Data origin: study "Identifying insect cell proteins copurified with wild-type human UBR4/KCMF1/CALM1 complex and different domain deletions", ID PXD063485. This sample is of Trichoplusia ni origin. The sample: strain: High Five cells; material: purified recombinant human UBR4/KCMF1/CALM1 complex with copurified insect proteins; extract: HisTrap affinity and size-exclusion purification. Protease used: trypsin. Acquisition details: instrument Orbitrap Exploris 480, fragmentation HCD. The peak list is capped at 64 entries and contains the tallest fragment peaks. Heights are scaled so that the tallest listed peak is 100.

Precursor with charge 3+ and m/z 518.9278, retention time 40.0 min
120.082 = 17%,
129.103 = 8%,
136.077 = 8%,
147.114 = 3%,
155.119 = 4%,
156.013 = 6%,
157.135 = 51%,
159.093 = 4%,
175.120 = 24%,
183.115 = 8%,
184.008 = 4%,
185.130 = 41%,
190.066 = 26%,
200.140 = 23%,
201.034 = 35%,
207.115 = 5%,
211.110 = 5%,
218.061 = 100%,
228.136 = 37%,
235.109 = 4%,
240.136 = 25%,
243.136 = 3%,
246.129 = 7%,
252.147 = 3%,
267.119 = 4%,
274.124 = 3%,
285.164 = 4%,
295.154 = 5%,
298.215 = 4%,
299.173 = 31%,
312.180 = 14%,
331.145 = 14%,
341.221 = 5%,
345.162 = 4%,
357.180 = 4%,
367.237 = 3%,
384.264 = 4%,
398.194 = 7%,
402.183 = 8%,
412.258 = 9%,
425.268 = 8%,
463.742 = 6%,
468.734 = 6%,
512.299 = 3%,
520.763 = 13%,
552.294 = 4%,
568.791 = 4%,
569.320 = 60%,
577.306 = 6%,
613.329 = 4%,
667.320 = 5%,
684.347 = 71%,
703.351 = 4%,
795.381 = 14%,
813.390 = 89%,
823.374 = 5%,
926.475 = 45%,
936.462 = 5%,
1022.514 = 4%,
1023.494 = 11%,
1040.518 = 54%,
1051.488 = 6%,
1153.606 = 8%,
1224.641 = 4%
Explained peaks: {"175.120": "y1 +R", "312.180": "y2 +H", "425.268": "y3 +L", "512.299": "y4 +S", "569.320": "y5 +G", "285.164": "y5 2+", "684.347": "y6 +D", "813.390": "y7 +E", "926.475": "y8 +L", "463.742": "y8 2+", "1040.518": "y9 +N", "520.763": "y9 2+", "1153.606": "y10 +I", "577.306": "y10 2+", "1224.641": "y11 +A", "218.061": "b2 +GC[+57.0215]", "331.145": "b3 +I", "402.183": "b4 +A", "295.154": "y2-NH3", "552.294": "y5-NH3", "667.320": "y6-NH3", "795.381": "y7-H2O", "398.194": "y7-H2O 2+", "1022.514": "y9-H2O", "1023.494": "y9-NH3", "568.791": "y10-NH3 2+", "190.066": "a2", "157.135": "IA-CO internal", "185.130": "IA internal", "200.140": "IN-CO internal", "228.136": "IN internal", "243.136": "LE internal", "246.129": "C[+57.0215]I-CO internal", "274.124": "C[+57.0215]I internal", "298.215": "IAI internal", "299.173": "AIN internal", "341.221": "INL internal", "345.162": "C[+57.0215]IA internal", "357.180": "NLE internal", "412.258": "IAIN internal"}
Assignment: GC[+57.0215]IAINLEDGSLHR 99%
Modified residues: carbamidomethylation on C2; Intensity explained: 82%; Bond coverage: 12 of 13; Neutral mass: 1553.762 Da; Residues the ladder does not order: G1-C2